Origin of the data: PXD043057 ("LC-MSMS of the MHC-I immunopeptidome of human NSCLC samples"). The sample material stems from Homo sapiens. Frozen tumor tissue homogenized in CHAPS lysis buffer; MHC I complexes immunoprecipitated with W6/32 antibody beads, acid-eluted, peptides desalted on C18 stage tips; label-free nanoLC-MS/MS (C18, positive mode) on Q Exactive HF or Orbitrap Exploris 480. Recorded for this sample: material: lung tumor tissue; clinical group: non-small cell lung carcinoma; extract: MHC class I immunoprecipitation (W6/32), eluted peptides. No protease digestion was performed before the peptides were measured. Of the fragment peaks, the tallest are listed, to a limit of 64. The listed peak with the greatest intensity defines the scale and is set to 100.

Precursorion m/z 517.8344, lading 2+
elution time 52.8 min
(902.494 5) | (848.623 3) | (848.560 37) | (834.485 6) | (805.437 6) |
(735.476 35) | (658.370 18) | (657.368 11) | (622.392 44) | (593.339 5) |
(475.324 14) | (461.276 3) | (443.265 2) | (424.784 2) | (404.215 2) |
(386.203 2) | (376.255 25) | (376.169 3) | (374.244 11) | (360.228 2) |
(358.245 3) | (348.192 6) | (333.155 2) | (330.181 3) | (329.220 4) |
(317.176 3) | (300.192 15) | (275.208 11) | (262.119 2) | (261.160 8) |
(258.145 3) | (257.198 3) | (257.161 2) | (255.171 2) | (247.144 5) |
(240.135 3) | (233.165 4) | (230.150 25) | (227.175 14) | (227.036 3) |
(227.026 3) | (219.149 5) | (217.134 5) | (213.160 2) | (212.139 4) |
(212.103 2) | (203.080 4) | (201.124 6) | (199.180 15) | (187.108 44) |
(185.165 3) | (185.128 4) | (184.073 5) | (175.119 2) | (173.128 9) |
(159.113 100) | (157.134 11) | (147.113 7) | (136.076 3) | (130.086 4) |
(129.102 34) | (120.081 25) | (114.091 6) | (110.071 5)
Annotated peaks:
159.113 a2+
622.392 y5+
187.108 b2+
848.560 y7+
735.476 y6+
129.102 y1-H2O+
120.081 imm F
230.150 TK internal
376.255 y3+
199.180 LL-CO internal
300.192 b3+
227.175 LL internal
475.324 y4+
275.208 y2+
374.244 LLF internal
173.128 VT-CO internal
261.160 LF internal
147.113 y1+
201.124 VT internal
348.192 FVT internal
219.149 FV-CO internal
247.144 FV internal
233.165 LF-CO internal
212.139 TK-H2O internal
329.220 VTK internal
130.086 y1-NH3+
185.165 VL-CO internal
257.198 y2-H2O+
461.276 LFVT internal
330.181 FVT-H2O internal
358.245 y3-H2O+
213.160 VL internal
424.784 y7++
360.228 LFV internal
Sequence: SVLLFVTKK
Reliability: very high
Modified residues: none | Formula: C50H87N11O12 | Calculated mass: 1033.6536 Da | Share of listed intensity explained: 80% | Bond coverage: 7 of 8 | Source protein: ATP-dependent RNA helicase DDX42 (DDX42, Q86XP3) | Position in protein: 500-508 | Species: Homo sapiens | Measured neutral mass: 1033.654 Da | Order not shown by the fragments: S1-V2